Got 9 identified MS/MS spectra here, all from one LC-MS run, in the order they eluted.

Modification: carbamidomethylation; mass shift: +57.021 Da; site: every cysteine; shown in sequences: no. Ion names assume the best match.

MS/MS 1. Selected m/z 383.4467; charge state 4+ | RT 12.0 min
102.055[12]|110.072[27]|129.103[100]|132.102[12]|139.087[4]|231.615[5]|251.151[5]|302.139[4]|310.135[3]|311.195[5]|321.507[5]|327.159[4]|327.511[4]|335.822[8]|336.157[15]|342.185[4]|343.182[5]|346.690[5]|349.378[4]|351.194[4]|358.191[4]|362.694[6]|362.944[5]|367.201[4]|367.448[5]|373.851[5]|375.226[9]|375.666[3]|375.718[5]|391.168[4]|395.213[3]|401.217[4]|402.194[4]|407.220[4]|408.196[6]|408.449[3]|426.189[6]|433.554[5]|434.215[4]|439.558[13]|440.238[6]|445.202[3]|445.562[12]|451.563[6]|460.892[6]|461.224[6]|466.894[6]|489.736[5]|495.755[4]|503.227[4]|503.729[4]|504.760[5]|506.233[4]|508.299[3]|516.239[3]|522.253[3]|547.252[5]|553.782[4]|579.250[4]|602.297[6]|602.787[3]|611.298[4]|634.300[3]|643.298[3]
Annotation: imm. E at 102.06 | imm. H at 110.07 | y1 at 132.10 | b5^2+ at 311.20 | b6-NH3^2+ at 367.20 | y3 at 375.23 | b6^2+ at 375.72 | int. M[Oxidation]KD at 391.17 | b7^2+ at 440.24 | b11^3+ at 466.89 | b8-H2O^2+ at 495.76 | b8^2+ at 504.76 | int. KKNH at 508.30
Peptide call: LKKNHEEEM[Oxidation]KDL at M+1 - 99%
Elemental formula: C64H108N18O23S; Calculated monoisotopic mass: 1528.7555 Da; Species: Homo sapiens; Measured neutral mass: 1529.758 Da (M+1 peak); Residues whose order the peaks leave open: L1-H5, K10-D11

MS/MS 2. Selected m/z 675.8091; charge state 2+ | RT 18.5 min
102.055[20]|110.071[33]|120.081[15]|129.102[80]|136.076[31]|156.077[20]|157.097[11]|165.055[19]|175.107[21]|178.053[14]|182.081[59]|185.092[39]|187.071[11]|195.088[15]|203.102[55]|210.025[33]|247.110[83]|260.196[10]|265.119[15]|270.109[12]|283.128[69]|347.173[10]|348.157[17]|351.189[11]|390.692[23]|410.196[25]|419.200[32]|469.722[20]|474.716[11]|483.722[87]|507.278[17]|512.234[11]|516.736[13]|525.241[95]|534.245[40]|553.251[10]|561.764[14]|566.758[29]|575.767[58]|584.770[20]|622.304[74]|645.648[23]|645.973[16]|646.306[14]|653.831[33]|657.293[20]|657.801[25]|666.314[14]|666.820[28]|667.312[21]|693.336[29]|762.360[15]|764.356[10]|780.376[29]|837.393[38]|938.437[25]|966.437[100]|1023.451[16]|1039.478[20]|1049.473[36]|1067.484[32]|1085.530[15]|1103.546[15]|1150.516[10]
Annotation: imm. E at 102.06 | imm. H at 110.07 | int. GV-CO at 129.10 | imm. Y at 136.08 | int. GV at 157.10 | int. TT-CO at 175.11 | y1 at 182.08 | int. TT-H2O at 185.09 | int. DA at 187.07 | b2 at 195.09 | int. TT at 203.10 | y2-H2O at 265.12 | y2 at 283.13 | b7^2+ at 347.17 | b3 at 351.19 | b8^2+ at 390.69 | b9-H2O^2+ at 410.20 | b9^2+ at 419.20 | b10-H2O^2+ at 474.72 | b10^2+ at 483.72 | b5 at 507.28 | b11-H2O^2+ at 525.24 | b11^2+ at 534.25 | b12-H2O^2+ at 575.77 | b12^2+ at 584.77 | b6 at 622.30 | b7 at 693.34 | b8-H2O at 762.36 | b8 at 780.38 | b9 at 837.39 | a10 at 938.44 | b10 at 966.44 | b11-H2O at 1049.47 | b11 at 1067.48 | b12-H2O at 1150.52
Peptide call: GHRGVDASGETTY at M+1 - 99%
Elemental formula: C55H84N18O22; Calculated monoisotopic mass: 1348.6008 Da; Species: Homo sapiens; Measured neutral mass: 1349.604 Da (M+1 peak); Residues whose order the peaks leave open: G1-H2, G4-V5

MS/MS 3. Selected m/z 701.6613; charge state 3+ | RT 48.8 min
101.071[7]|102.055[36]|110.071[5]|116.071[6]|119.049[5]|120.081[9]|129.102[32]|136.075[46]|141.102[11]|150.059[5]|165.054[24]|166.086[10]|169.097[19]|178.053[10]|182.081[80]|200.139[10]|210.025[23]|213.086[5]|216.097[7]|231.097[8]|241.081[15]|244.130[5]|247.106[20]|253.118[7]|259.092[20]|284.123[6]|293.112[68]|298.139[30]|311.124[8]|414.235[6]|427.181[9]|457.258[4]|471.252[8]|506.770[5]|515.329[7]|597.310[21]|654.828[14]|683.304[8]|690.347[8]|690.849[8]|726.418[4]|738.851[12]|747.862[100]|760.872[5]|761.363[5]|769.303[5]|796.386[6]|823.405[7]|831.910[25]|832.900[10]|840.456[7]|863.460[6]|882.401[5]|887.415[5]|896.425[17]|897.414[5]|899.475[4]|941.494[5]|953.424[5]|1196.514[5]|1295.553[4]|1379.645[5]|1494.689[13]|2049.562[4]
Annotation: imm. Q at 101.07 | imm. E at 102.06 | imm. H at 110.07 | imm. Y at 136.08 | b3-H2O^2+ at 141.10 | int. PA at 169.10 | y1 at 182.08 | b2 at 200.14 | int. DP at 213.09 | int. EE-CO at 231.10 | int. EE-H2O at 241.08 | int. EE at 259.09 | int. ADP at 284.12 | y2-H2O at 293.11 | int. PAE at 298.14 | y2 at 311.12 | b4 at 414.24 | int. PAEE at 427.18 | int. KVDQ at 471.25 | b11^2+ at 597.31 | b12^2+ at 654.83 | b13^2+ at 690.35 | b13^2+ M+1 at 690.85 | b7 at 726.42 | b14-H2O^2+ at 738.85 | b14^2+ at 747.86 | b15^2+ at 796.39 | b16-NH3^2+ at 823.41 | b16^2+ at 831.91 | b8 at 863.46 | b17-H2O^2+ at 887.42 | b17^2+ at 896.43
Peptide call: AKVDQALHTQTDADPAEEY at M+1 - 99%
Elemental formula: C89H136N24O35; Calculated monoisotopic mass: 2100.9600 Da; Species: Homo sapiens; Measured neutral mass: 2101.962 Da (M+1 peak); Residues whose order the peaks leave open: A1-K2, V3-D4, Q5-L7, T9-T11

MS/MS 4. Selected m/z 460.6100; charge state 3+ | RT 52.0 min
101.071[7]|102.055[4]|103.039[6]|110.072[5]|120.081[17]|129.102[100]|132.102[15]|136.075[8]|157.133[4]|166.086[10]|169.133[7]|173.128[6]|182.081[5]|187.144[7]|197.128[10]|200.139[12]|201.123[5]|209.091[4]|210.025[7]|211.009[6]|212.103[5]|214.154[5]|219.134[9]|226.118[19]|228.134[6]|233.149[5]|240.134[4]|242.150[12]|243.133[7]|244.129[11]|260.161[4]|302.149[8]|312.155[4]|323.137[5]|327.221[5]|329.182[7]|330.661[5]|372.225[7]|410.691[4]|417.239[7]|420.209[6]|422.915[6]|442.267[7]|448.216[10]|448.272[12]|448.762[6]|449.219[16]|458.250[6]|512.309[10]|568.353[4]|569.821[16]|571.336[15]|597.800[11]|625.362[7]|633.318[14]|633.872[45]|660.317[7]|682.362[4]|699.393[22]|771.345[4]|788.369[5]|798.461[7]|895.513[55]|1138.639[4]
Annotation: imm. Q at 101.07 | y2 at 302.15 | int. KDK at 372.23 | y10^3+ at 422.92 | y3 at 458.25 | y8^2+ at 512.31 | y9^2+ at 569.82 | y4 at 571.34 | y10-NH3^2+ at 625.36 | y10^2+ at 633.87 | y5-NH3 at 682.36 | y5 at 699.39 | y6 at 798.46 | y7 at 895.51 | y9 at 1138.64
Peptide call: IKDKPVQIRPW - 99%
Elemental formula: C65H106N18O15; Calculated monoisotopic mass: 1378.8085 Da; Measured neutral mass: 1378.808 Da; Residues whose order the peaks leave open: P10-W11

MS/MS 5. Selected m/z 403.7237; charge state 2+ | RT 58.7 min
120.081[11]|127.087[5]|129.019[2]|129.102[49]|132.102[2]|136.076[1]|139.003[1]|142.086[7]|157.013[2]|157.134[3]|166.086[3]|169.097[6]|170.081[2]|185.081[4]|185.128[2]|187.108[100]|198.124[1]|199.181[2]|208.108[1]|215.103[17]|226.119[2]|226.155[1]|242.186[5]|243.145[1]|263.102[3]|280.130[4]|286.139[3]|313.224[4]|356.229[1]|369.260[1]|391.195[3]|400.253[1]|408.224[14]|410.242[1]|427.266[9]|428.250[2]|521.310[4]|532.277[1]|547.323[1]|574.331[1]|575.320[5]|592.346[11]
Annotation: imm. F at 120.08 | int. AL-CO at 157.13 | y1 at 166.09 | int. AL at 185.13 | a2 at 187.11 | b2 at 215.10 | int. LK at 242.19 | int. KN at 243.15 | y2-NH3 at 263.10 | y2 at 280.13 | b3 at 286.14 | int. ALK at 313.22 | int. LKN at 356.23 | y3-NH3 at 391.20 | y3 at 408.22 | int. ALKN at 427.27 | y4 at 521.31 | y5-NH3 at 575.32 | y5 at 592.35
Peptide call: DVALKNF - 99%
Elemental formula: C37H59N9O11; Calculated monoisotopic mass: 805.4334 Da; Species: Homo sapiens; Measured neutral mass: 805.433 Da; Residues whose order the peaks leave open: D1-V2

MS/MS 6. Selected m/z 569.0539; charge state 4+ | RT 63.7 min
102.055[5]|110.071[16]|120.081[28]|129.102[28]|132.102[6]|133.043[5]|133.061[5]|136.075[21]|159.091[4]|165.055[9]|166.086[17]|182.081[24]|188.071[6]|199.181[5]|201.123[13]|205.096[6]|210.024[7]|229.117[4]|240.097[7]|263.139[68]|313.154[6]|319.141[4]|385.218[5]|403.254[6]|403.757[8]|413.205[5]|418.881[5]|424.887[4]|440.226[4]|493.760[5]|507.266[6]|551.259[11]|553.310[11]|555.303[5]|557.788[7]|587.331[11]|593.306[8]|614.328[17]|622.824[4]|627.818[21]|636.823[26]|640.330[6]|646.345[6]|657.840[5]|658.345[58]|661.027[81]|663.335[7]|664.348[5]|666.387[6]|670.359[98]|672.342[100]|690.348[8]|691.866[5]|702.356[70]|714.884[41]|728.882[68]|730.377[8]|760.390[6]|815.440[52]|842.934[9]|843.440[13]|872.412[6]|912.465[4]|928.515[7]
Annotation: imm. F at 120.08 | y1 at 166.09 | int. ID-CO at 201.12 | int. ID at 229.12 | y2 at 263.14 | int. IDR at 385.22 | b12^3+ at 424.89 | int. DRPA at 440.23 | b9^2+ at 493.76 | b10^2+ at 557.79 | y5 at 587.33 | b11^2+ at 593.31 | b17^3+ at 614.33 | b12-H2O^2+ at 627.82 | b12^2+ at 636.82 | b13-H2O^2+ at 663.34 | b19^3+ at 670.36 | b13^2+ at 672.34 | y6 at 702.36 | b14^2+ at 728.88 | y7 at 815.44 | b16^2+ at 842.93 | b16^2+ M+1 at 843.44 | y8 at 928.52
Peptide call: SGRTQAQTRQASALIDRPAPF at M+2 - 99%
Elemental formula: C96H159N33O31; Calculated monoisotopic mass: 2270.1880 Da; Species: Homo sapiens; Measured neutral mass: 2272.186 Da (M+2 peak); Residues whose order the peaks leave open: S1-R9, P18-A19

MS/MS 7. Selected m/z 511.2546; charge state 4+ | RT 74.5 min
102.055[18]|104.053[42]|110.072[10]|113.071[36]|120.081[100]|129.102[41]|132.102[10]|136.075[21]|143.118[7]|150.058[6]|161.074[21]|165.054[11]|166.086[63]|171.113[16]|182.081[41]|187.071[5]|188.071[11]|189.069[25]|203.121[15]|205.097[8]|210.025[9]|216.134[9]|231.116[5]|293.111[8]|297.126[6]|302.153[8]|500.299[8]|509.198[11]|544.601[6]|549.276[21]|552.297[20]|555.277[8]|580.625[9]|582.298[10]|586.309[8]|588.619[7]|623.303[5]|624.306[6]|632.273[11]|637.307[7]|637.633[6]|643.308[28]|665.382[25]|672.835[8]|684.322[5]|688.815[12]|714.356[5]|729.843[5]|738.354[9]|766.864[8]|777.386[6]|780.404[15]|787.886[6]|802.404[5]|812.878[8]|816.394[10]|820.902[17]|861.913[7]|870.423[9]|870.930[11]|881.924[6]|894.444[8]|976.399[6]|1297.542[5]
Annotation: imm. E at 102.06 | imm. M at 104.05 | imm. F at 120.08 | a2 at 143.12 | int. GM-CO at 161.07 | y1 at 166.09 | b2 at 171.11 | int. GM at 189.07 | int. MV-CO at 203.12 | int. SK at 216.13 | int. MV at 231.12 | y2 at 297.13 | b3 at 302.15 | int. IRVM at 500.30 | b14^3+ at 549.28 | y4 at 552.30 | y14^3+ at 580.63 | b15^3+ at 582.30 | y15^3+ at 624.31 | y16^3+ at 643.31 | y5 at 665.38 | b12^2+ at 688.82 | y12^2+ at 777.39 | y6 at 780.40 | y13^2+ at 820.90 | y14-NH3^2+ at 861.91 | y14^2+ at 870.42 | y14^2+ M+1 at 870.93 | y7 at 894.44 | y10 at 1297.54
Peptide call: IGMVSKKCNENDIRVMF at M+1 - 99%
Elemental formula: C86H145N25O26S3; Calculated monoisotopic mass: 2039.9955 Da; Species: Homo sapiens; Measured neutral mass: 2040.989 Da (M+1 peak); Residues whose order the peaks leave open: C8-E10

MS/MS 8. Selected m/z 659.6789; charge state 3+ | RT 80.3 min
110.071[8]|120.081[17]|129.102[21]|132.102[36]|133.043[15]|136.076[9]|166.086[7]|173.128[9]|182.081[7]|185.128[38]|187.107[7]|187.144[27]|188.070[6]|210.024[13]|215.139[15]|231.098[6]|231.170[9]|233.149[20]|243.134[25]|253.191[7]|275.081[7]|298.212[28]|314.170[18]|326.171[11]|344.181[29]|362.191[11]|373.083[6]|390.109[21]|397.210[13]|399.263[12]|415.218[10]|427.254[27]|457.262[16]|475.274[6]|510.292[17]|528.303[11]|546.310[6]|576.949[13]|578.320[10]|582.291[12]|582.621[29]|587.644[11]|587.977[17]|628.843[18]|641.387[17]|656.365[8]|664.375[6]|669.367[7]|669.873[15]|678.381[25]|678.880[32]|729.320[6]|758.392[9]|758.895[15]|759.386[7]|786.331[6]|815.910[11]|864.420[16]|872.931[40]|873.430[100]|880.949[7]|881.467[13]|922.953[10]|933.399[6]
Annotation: y1 at 132.10 | imm. C(cam) at 133.04 | y2 at 231.17 | int. LET-H2O at 326.17 | int. LET at 344.18 | int. CND at 390.11 | b7^2+ at 457.26 | b9^2+ at 578.32 | b10^2+ at 628.84 | b5 at 656.37 | b11-H2O^2+ at 669.37 | b11-NH3^2+ at 669.87 | b11^2+ at 678.38 | b11^2+ M+1 at 678.88 | b12^2+ at 758.39 | b12^2+ M+1 at 758.90 | b14-NH3^2+ at 864.42 | b14^2+ at 872.93 | b14^2+ M+1 at 873.43
Peptide call: REKIEKELETVCNDVL at M+2 - 95%; alternatively REKIEKELETVCN[Deamidated]DVL at M+1 - 5%
Elemental formula: C83H143N23O30S; Calculated monoisotopic mass: 1974.0092 Da; Species: Homo sapiens; Measured neutral mass: 1976.015 Da (M+2 peak); Residues whose order the peaks leave open: R1-E5, K6-E7, L8-E9, N13-D14

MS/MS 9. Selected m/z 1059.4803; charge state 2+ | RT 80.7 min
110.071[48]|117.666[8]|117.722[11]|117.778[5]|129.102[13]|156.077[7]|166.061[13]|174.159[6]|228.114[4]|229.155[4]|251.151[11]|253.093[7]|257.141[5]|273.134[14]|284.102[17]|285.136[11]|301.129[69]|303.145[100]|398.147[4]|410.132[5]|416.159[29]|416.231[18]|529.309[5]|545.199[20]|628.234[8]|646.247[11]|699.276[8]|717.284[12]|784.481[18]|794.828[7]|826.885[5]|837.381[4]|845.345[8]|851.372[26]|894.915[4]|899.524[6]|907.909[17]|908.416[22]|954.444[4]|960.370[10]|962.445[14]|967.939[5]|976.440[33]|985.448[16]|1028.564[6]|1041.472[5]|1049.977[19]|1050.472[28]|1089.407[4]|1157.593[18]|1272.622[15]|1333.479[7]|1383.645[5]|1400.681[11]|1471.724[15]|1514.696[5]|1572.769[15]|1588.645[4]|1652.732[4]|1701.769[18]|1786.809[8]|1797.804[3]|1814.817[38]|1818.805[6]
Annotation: imm. H at 110.07 | int. IH at 251.15 | int. HD at 253.09 | a2 at 273.13 | y2-H2O at 285.14 | b2 at 301.13 | y2 at 303.15 | b3-H2O at 398.15 | b3 at 416.16 | y3 at 416.23 | y4 at 529.31 | b4 at 545.20 | b5-H2O at 628.23 | b5 at 646.25 | b6-H2O at 699.28 | b6 at 717.28 | y6 at 784.48 | b13^2+ at 794.83 | b7 at 845.35 | b14^2+ at 851.37 | y7 at 899.52 | b15^2+ at 907.91 | b15^2+ M+1 at 908.42 | b8 at 960.37 | b16-NH3^2+ at 967.94 | b16^2+ at 976.44 | y8 at 1028.56 | precursor-H2O^2+ at 1049.98 | precursor-NH3^2+ at 1050.47 | b9 at 1089.41 | y9 at 1157.59 | y10 at 1272.62 | b11 at 1333.48 | y11-NH3 at 1383.65 | y11 at 1400.68 | y12 at 1471.72 | y13 at 1572.77 | b13 at 1588.65 | b15-NH3 at 1797.80 | b15 at 1814.82
Peptide call: YHDETAQDEEDRVLIHF at M+1 - 99%
Elemental formula: C92H133N25O33; Calculated monoisotopic mass: 2115.9498 Da; Species: Homo sapiens; Measured neutral mass: 2116.946 Da (M+1 peak); Residues whose order the peaks leave open: Y1-H2, R12-V13

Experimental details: This sample is of Homo sapiens origin. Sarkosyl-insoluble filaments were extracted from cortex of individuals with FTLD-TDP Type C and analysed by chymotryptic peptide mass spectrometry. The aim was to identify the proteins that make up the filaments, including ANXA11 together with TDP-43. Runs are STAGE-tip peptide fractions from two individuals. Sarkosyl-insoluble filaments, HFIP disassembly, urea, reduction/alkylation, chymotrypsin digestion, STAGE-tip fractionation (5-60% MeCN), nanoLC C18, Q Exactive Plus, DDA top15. The proteins had been digested by chymotrypsin. Measured on Q Exactive Plus (HCD).